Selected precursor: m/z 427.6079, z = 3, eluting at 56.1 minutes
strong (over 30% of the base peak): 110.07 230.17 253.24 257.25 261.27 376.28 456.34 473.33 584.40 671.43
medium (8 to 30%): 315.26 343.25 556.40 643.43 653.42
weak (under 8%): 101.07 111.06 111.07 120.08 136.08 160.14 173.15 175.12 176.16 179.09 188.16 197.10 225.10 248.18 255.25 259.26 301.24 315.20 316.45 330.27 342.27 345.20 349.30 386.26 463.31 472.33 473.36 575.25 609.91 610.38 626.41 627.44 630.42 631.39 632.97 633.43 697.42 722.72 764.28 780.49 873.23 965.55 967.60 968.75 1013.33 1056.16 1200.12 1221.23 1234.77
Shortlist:
* [TMT6plex]-ILQSHPK[TMT6plex]	very high
Molecular formula: C53[13C]8H103N13[15N]2O14
Mass error: +0.1 ppm
Backbone bonds with an ion: 6 of 6
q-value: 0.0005
Protein's organism: Mytilus galloprovincialis
Residues whose order the peaks leave open: none
Labelled peaks: 101.07 (Imm-Q); 110.07 (Imm-H); 197.10 (internal SH-CO); 225.10 (internal SH); 230.17 (whole tag); 315.26 (a1); 343.25 (b1); 376.28 (y1); 456.34 (b2); 473.33 (y2); 556.40 (a3); 584.40 (b3); 610.38 (y3); 643.43 (a4); 653.42 (b4-H2O); 671.43 (b4); 697.42 (y4)

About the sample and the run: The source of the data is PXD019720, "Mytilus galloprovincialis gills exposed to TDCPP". The biological material was derived from Mytilus galloprovincialis. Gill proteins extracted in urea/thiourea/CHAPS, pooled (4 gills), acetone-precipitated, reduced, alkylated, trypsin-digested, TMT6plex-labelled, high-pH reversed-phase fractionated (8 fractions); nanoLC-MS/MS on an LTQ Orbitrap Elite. Sample conditions: run type: fraction series; material: gills; mixed conditions: control, solvent control (acetone) and TDCPP 10 µg/L at 7 and 28 days; extract: high pH reversed-phase peptide fraction; fraction: fraction 7. Digestion enzyme: trypsin. Source instrument: LTQ Orbitrap Elite.